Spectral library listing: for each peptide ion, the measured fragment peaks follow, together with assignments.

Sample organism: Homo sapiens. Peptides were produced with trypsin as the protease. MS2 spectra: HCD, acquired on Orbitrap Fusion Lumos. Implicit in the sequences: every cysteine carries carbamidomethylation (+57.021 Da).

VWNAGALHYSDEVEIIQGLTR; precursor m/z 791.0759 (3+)
159.092	23	imm. W
160.043	13	?
171.077	29	?
172.109	100	?
173.093	19	?
175.120	21	y1
183.150	12	?
226.119	12	?
242.151	31	internal GAL
243.147	22	?
258.162	21	a2
270.146	21	?
286.156	23	b2
309.059	25	?
311.056	14	?
311.173	12	?
334.178	21	?
341.183	18	?
409.157	11	?
410.243	17	?
446.274	27	y4
469.243	15	?
476.739	12	?
481.279	31	?
513.281	24	?
568.308	13	?
570.303	49	?
574.333	36	y5
596.331	17	?
596.832	28	?
641.340	43	?
652.378	18	?
687.417	42	y6
754.389	18	?
761.378	12	?
781.416	26	?
781.917	30	?
800.502	26	y7
811.443	28	?
812.446	31	?
830.420	12	y14^2
842.472	17	?
890.510	14	?
913.515	39	?
921.445	15	?
929.544	31	y8
950.471	11	?
952.470	36	?
961.548	34	?
986.511	14	y18^2
1043.531	34	y19^2
1047.525	51	?
1091.552	19	?
1132.634	17	?
1166.648	13	?
1191.646	36	?
1192.651	62	?
1223.685	25	?
1249.619	27	?
1359.713	24	y12
1378.720	21	?
1393.792	30	?
1522.781	23	y13
1571.718	15	b14
How sure: 99%

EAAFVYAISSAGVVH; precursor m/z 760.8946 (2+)
136.076	69	imm. Y
143.118	14	?
149.817	30	?
155.082	32	?
156.077	54	y1
171.077	39	?
173.092	18	a2
175.119	31	?
183.077	21	b2-H2O
188.107	26	?
191.118	15	?
201.088	31	b2
201.124	20	internal IS
210.026	18	?
215.140	17	?
219.150	17	?
226.119	44	?
228.135	19	internal AGV
235.109	17	internal YA
243.135	15	?
254.115	24	b3-H2O
254.150	15	?
255.146	73	y2
268.130	37	?
272.125	80	b3
283.142	17	?
373.188	19	?
391.200	39	a4
401.183	27	b4-H2O
402.199	22	?
411.237	26	y4
419.194	43	b4
482.273	20	y5
493.241	18	?
500.254	18	b5-H2O
501.267	15	?
535.256	15	?
550.270	15	?
552.210	15	?
569.306	27	y6
598.218	16	?
619.298	21	?
647.804	21	?
648.310	24	?
656.338	64	y7
663.314	31	b6-H2O
675.350	22	?
689.339	35	?
703.332	15	?
707.352	18	?
717.351	19	?
732.366	24	?
742.353	22	?
743.346	30	?
749.384	18	?
769.423	44	y8
836.411	61	?
840.461	56	y9
935.477	29	?
952.471	40	?
972.465	15	?
1003.525	100	y10
1102.586	33	y11
1278.615	18	?
How sure: 99%

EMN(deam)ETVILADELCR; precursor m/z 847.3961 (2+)
155.082	11	?
159.092	7	?
167.082	12	?
171.077	13	?
173.129	13	internal TV-CO
175.119	24	y1
183.150	15	?
185.092	16	?
201.124	11	internal TV
210.026	8	?
211.144	9	?
213.087	7	?
233.096	13	a2
243.080	9	b2-H2O
245.077	13	internal N(deam)E
268.130	9	?
280.167	9	?
288.204	7	?
290.081	7	?
298.177	9	?
312.157	6	?
328.115	19	internal N(deam)ET-H2O
346.126	10	internal N(deam)ET
358.109	15	b3-H2O
372.167	7	?
376.119	9	b3
448.235	12	y3
449.152	10	?
562.240	9	?
570.191	15	?
577.279	27	y4
588.200	16	b5-H2O
644.847	8	?
645.346	10	?
658.257	6	?
669.265	8	?
687.275	10	?
692.307	20	y5
763.345	59	y6
819.404	13	?
829.405	12	?
830.427	9	?
859.398	7	y7-NH3
876.429	83	y7
893.391	9	?
906.458	6	?
952.472	23	?
968.467	7	?
974.442	8	?
989.514	100	y8
1007.505	8	?
1008.501	8	?
1088.580	42	y9
1098.570	10	?
1174.561	8	?
1189.628	28	y10
1218.548	11	?
1288.681	34	?
1289.684	47	?
1318.673	9	y11
1321.630	7	?
1402.765	7	?
1433.697	16	y12
1473.796	9	?
How sure: 99%

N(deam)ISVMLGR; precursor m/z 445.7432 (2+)
104.053	2	imm. M
120.081	3	?
133.062	1	?
141.103	4	?
149.046	2	?
156.103	6	?
158.093	3	y1-NH3
159.114	8	internal SV-CO
171.114	1	internal LG
175.120	7	y1
183.114	4	?
184.098	1	?
187.109	4	internal SV
197.130	1	?
201.124	100	a2
215.115	4	y2-NH3
217.138	3	internal ML-CO
228.135	2	?
229.120	10	b2
231.116	2	internal VM
232.142	4	y2
245.133	2	internal ML
271.178	1	?
273.128	1	?
298.142	10	b3-H2O
316.152	3	b3
318.150	6	internal SVM
328.200	5	y3-NH3
333.158	2	?
341.020	3	?
344.199	1	?
345.227	8	y3
359.031	9	?
369.085	3	?
397.211	2	b4-H2O
431.235	1	internal ISVM
459.241	3	y4-NH3
476.268	29	y4
575.336	14	y5
644.359	2	y6-H2O
645.350	2	?
662.368	85	y6
How sure: 98%

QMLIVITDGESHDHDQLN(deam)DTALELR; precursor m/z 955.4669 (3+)
167.082	16	?
171.077	32	?
175.120	38	y1
184.109	15	?
226.120	13	?
232.113	15	a2
233.130	19	?
242.096	10	b2-H2O
260.108	31	b2
266.115	11	?
268.130	11	?
272.173	16	?
288.205	22	y2
330.147	10	?
355.182	18	b3-H2O
356.167	14	b3-NH3
373.192	40	b3
401.185	17	?
441.254	13	?
468.264	10	b4-H2O
469.251	13	b4-NH3
498.203	12	?
516.216	10	?
570.299	12	?
629.321	22	?
702.417	25	y6
775.407	15	?
801.380	34	?
817.442	22	y7
839.398	17	y14^2
842.363	11	?
855.393	10	?
856.410	10	?
882.916	18	y15^2
910.470	12	?
927.450	16	?
932.469	13	y8
937.463	11	?
938.450	17	?
949.461	10	parent-H2O^3
952.468	23	?
964.444	52	?
968.460	12	?
975.948	40	y17^2
978.430	11	?
1033.464	12	y18^2
1045.547	13	?
1075.487	11	?
1077.525	60	?
1083.984	37	y19^2
1086.552	12	?
1131.529	11	y20-H2O^2
1140.528	40	y20^2
1173.606	25	y10
1176.588	26	?
1190.062	39	y21^2
1246.601	27	y22^2
1263.627	100	?
1288.635	24	y11
1376.707	32	?
1425.703	30	y12
1463.735	28	?
1523.677	11	?
1540.731	17	y13
How sure: 99%